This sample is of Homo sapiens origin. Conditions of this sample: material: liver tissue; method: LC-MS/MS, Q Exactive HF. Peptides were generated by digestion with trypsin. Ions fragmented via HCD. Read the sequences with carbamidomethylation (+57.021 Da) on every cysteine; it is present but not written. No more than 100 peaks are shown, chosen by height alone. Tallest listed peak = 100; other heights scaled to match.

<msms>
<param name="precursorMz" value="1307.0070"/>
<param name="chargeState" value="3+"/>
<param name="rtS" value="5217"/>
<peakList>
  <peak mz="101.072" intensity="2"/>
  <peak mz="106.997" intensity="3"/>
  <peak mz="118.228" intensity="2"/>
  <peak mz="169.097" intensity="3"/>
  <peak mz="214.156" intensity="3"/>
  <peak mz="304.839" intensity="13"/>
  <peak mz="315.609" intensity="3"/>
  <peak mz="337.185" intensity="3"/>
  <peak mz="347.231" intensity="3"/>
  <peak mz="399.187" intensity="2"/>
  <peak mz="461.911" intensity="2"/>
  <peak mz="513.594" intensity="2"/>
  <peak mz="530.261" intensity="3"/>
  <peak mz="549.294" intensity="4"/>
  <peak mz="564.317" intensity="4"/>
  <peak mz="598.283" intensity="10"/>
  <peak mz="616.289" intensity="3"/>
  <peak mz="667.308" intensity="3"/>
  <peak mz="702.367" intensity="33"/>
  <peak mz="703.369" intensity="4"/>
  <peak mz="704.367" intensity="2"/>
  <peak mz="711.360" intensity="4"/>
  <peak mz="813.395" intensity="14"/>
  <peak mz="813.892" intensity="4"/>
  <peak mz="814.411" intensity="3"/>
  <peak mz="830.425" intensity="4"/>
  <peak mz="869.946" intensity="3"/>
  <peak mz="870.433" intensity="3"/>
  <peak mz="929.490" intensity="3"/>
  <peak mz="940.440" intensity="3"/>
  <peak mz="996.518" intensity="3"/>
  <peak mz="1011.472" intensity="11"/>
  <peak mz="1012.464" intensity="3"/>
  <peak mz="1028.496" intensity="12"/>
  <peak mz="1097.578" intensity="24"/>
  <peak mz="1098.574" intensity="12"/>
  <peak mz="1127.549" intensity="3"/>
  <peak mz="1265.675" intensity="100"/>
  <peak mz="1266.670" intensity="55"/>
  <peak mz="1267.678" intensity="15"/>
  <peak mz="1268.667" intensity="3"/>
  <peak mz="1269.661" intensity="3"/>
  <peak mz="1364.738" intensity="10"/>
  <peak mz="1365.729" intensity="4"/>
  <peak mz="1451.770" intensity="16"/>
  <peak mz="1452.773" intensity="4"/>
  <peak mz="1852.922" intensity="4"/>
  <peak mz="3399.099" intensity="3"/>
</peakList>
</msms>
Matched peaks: y12 at 1265.675, y12+i at 1266.670, y6 at 702.367, y10 at 1097.578, y14 at 1451.770, y12+2i at 1267.678, b17(2+) at 813.395, y10+i at 1098.574, b11 at 1028.496, b11-17 at 1011.472, y13 at 1364.738, PTEAAQ internal at 598.283, y10(2+) at 549.294, y6+i at 703.369, b17(2+)+i at 813.892, y7 at 830.425, y13+i at 1365.729, y14+i at 1452.773, PAPAVQ internal at 564.317, y8 at 929.490, b21-18(2+) at 996.518, PAPA internal at 337.185, PA internal at 169.097, y3 at 347.231, b10-17 at 940.440, b18(2+) at 869.946, b5 at 530.261, a1 at 101.072, y6+2i at 704.367, APTE internal at 399.187
Proposed sequence: QKGDTPASATAPTEAAQIISAAGDTLSVPAPAVQPEESLK picked at isotope +1, 0.85; alternatively QKGDTPASATAPTEAAQ[Deamidated]IISAAGDTLSVPAPAVQPEESLK, 0.05
Formula: C168H277N45O62 | Theoretical neutral mass: 3916.9906 Da | Intensity explained: 86% | From protein: MICOS complex subunit MIC60 (IMMT, Q16891) | Protein positions: 131-170 | Observed mass: 3917.999 Da (M+1 peak)